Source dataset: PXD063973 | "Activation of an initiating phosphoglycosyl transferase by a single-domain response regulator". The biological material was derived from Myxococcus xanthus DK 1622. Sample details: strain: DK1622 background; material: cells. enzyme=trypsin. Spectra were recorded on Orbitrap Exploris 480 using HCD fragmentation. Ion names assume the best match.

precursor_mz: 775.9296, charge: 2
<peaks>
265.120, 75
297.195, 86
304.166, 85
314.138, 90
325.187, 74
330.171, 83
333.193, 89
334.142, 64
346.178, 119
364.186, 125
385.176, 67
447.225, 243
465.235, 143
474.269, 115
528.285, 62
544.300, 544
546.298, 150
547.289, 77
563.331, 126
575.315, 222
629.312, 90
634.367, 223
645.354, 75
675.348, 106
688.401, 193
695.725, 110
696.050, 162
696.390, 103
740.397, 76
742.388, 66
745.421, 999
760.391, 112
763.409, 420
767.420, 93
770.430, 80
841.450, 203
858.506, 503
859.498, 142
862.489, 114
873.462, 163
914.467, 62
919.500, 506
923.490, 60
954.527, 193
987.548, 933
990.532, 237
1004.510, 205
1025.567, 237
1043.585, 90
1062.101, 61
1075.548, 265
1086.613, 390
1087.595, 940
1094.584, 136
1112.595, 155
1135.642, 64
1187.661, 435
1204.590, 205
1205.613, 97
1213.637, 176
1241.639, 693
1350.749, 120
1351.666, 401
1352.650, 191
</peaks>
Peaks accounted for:
* 304.166 = y(2)
* 474.269 = y(4)
* 575.315 = y(5)
* 688.401 = y(6)
* 745.421 = y(7)
* 858.506 = y(8)
* 987.548 = y(9)
* 1086.613 = y(10)
* 1187.661 = y(11)
* 364.186 = b(3)
* 465.235 = b(4)
* 346.178 = b(3)-H2O
* 447.225 = b(4)-H2O
* 546.298 = b(5)-H2O
* 767.420 = precursor-NH3^2+
Putative IDs:
1. SLYTVELGLTAVER 90%
PTMs: none; Formula: C69H115N17O23; Monoisotopic mass: 1549.8352 Da; Error: +6.1 ppm; Intensity explained: 35%; Bond coverage: 9 of 13; Taxon: Myxococcus xanthus
Likely co-fragmented peptide: VLDEREVLASEPAGVEAFLQR [z=3] - y(4) 563.331, y(5) 634.367, y(6) 763.409, y(8) 919.500, b(8) 954.527, y(9) 990.532, b(9) 1025.567, y(10) 1087.595, b(10) 1112.595, b(11) 1241.639